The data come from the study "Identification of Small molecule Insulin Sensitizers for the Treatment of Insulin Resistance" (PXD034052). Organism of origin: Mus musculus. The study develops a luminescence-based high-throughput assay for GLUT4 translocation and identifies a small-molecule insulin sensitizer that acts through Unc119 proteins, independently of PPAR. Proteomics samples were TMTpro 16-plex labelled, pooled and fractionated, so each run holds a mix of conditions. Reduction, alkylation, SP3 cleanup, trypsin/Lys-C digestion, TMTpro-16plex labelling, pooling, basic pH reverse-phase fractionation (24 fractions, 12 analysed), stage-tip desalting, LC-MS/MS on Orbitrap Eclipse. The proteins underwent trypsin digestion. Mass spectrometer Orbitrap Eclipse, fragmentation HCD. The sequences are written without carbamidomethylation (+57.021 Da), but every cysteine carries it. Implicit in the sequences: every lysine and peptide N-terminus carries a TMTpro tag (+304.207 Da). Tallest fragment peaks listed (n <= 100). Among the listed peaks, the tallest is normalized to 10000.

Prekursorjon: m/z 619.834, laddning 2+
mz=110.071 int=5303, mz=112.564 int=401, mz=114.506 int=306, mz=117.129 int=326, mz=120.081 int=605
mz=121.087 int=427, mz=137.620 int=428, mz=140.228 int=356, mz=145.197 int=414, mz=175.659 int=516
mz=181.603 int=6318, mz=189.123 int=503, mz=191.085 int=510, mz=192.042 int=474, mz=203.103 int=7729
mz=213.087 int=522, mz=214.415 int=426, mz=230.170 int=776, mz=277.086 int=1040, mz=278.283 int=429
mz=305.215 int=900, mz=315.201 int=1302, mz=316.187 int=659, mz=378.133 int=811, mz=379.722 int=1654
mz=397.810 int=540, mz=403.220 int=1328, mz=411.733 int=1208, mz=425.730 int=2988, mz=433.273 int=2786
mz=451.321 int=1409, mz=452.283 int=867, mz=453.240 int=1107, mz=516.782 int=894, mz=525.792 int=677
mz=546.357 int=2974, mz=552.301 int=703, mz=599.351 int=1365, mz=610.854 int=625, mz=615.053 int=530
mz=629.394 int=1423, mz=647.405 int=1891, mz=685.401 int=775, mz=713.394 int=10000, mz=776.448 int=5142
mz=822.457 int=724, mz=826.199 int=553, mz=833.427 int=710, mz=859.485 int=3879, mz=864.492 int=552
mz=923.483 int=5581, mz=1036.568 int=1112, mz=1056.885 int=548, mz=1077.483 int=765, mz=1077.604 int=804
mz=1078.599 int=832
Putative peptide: QLTEM[Oxidation]LPS
Estimated confidence: firm
PTMs: oxidation on M5
Theoretical neutral mass: 1237.6549 Da
Share of listed intensity explained: 39%
Bond coverage: 6 of 7
Measured neutral mass: 1237.653 Da
Interpreted peaks:
203.103 → y2
316.187 → y3
433.273 → b1
546.357 → b2
647.405 → b3
776.448 → b4
923.483 → b5
1036.568 → b6
629.394 → b3-H2O
859.485 → b5-CH4SO
378.133 → int(TEM[Oxidation])
305.215 → tag ion